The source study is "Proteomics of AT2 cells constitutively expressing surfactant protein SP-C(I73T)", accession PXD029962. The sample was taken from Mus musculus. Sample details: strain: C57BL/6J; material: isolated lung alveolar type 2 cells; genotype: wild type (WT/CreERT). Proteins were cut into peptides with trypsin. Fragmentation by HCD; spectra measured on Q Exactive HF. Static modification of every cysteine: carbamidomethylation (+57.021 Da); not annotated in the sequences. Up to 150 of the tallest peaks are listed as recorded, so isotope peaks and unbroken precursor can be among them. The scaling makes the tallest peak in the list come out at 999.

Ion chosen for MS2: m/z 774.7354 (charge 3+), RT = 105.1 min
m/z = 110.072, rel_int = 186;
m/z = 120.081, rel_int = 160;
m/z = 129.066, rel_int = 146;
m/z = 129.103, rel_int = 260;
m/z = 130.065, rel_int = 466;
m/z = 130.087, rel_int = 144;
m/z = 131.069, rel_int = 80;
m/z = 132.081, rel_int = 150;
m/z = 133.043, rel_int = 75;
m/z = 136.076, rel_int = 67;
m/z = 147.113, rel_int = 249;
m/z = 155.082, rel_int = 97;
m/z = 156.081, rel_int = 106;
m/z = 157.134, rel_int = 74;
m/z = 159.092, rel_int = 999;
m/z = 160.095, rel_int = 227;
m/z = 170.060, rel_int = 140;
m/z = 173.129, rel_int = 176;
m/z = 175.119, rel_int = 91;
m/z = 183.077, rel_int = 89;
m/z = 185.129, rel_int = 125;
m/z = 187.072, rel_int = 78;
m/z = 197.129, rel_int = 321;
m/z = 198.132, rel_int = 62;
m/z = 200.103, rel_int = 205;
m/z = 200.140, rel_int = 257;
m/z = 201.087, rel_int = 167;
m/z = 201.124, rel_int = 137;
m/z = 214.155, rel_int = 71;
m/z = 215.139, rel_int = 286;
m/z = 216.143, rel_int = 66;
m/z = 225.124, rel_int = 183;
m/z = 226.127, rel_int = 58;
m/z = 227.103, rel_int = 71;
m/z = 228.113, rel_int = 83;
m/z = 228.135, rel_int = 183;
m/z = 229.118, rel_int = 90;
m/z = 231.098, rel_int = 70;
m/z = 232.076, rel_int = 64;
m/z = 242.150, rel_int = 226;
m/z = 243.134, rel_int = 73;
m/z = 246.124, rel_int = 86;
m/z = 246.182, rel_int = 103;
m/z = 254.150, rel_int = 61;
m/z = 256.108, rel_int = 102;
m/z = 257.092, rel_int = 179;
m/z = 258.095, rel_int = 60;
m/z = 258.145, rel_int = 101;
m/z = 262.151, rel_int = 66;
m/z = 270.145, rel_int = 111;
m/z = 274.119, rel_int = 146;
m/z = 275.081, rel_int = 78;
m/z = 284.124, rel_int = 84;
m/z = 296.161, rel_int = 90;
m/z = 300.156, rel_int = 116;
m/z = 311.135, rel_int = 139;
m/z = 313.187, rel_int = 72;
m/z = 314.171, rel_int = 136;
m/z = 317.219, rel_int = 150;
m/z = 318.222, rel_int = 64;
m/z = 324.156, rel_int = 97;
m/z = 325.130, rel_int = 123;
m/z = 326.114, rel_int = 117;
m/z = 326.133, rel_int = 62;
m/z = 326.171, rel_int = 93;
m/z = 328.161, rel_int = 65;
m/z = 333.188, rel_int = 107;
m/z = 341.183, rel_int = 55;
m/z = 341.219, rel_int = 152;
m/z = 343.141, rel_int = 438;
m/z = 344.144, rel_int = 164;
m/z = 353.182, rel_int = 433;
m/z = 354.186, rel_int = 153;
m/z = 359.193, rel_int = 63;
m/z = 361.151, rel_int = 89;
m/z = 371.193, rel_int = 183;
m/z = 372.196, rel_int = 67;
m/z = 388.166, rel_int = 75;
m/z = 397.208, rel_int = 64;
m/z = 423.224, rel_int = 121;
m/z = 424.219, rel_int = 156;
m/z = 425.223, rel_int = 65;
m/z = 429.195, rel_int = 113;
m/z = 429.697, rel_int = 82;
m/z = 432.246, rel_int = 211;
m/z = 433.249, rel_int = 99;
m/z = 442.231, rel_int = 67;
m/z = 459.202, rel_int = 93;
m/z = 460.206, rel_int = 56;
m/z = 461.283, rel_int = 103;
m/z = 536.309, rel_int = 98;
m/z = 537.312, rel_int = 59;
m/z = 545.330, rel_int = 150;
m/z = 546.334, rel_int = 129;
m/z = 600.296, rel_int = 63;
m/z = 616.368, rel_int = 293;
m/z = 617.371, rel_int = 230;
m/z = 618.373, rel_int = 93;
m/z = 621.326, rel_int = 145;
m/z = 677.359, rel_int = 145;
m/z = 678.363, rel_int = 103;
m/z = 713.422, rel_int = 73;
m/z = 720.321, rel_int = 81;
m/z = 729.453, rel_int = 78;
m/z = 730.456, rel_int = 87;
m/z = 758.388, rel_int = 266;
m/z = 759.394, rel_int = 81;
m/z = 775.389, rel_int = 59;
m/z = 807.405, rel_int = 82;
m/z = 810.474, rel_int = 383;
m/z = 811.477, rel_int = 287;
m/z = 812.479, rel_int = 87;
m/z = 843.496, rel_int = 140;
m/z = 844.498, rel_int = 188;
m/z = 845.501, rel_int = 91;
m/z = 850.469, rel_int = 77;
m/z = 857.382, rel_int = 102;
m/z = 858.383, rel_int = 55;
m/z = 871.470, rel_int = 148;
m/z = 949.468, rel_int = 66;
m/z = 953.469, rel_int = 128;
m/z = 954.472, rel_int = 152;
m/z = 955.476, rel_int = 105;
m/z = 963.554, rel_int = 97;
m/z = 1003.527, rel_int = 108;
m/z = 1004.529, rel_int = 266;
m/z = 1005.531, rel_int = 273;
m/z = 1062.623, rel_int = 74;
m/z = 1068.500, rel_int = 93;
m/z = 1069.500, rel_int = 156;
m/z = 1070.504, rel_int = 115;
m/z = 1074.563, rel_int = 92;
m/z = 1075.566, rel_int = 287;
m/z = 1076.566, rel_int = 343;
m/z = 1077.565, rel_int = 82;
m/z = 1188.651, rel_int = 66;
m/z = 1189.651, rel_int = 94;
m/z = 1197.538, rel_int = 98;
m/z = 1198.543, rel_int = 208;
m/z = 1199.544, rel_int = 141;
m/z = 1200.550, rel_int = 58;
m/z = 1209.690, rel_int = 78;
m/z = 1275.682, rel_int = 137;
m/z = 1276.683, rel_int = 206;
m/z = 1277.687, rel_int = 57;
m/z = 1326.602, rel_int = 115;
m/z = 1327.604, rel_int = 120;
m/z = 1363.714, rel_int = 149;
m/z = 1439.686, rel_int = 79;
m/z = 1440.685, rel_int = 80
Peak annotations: 147.113 (y1) | 616.368 (y5) | 713.422 (y6) | 810.474 (y7) | 720.321 (b6) | 857.382 (b7) | 429.195 (b7++) | 129.103 (y1-H2O) | 130.087 (y1-NH3) | 258.145 (y2-NH3) | 313.187 (b3-CH4SO) | 110.072 (imm. H) | 159.092 (imm. W) | 160.095 (imm. W iso1) | 429.697 (b7++ iso1) | 617.371 (y5 iso1) | 618.373 (y5 iso2) | 811.477 (y7 iso1) | 812.479 (y7 iso2) | 858.383 (b7 iso1)
Interpretation: KTM(+15.99)DIDHILDWQPPEVIQK (90%)
Formula: C104H164N26O32S | Intensity explained: 20% | Cleavages seen: 6 of 18 | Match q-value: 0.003 | Protein match: SEC14-like 3 (S. cerevisiae) (Sec14l3, Q5SQ27) | Species: Mus musculus | Neutral mass: 2321.184 Da